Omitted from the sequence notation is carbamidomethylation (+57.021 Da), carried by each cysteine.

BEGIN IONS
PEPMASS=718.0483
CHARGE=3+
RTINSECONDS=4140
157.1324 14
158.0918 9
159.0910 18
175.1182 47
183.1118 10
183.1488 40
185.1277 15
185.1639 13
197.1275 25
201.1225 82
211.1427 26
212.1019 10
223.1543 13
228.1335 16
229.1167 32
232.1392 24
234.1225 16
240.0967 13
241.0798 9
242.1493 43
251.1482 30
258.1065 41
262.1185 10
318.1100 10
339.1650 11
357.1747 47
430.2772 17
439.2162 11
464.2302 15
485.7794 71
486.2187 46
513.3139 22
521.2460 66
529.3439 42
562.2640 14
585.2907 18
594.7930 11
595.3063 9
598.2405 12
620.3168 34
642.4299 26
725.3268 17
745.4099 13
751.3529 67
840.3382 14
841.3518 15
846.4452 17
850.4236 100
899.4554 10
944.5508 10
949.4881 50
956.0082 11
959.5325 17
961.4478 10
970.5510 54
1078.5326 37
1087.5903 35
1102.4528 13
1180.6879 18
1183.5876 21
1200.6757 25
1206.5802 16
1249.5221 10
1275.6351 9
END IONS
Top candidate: AAVLNASMGHIQITTMPAVAR - fairly high
Modified residues: none
Formula: C92H158N28O27S2
Intensity explained: 14%
Bonds covered: 8 of 20
Protein: GYD family protein (NITMOv2_0430, A0A0K2G7B1)
Position in protein: 67-87
Protein's organism: Nitrospira moscoviensis
Measured neutral mass: 2151.123 Da
Annotated peaks:
175.1182 y1
242.1493 b3
1087.5903 y10
1200.6757 y11
513.3139 y5
846.4452 y8
959.5325 y9
899.4554 y17^2
158.0918 y1-NH3

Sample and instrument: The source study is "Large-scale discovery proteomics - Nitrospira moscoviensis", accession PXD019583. Sample: Nitrospira moscoviensis. Sample details: run type: fraction series; strain: M-1; genome: NZ_CP011801.1; material: cells; medium: NOB mineral salts medium with nitrite; setting: membrane bioreactor, steady state; extract: soluble protein fraction, high pH reversed-phase fractionated; fraction: high pH fraction 8. For digestion, trypsin was used. Spectra were acquired on Q Exactive.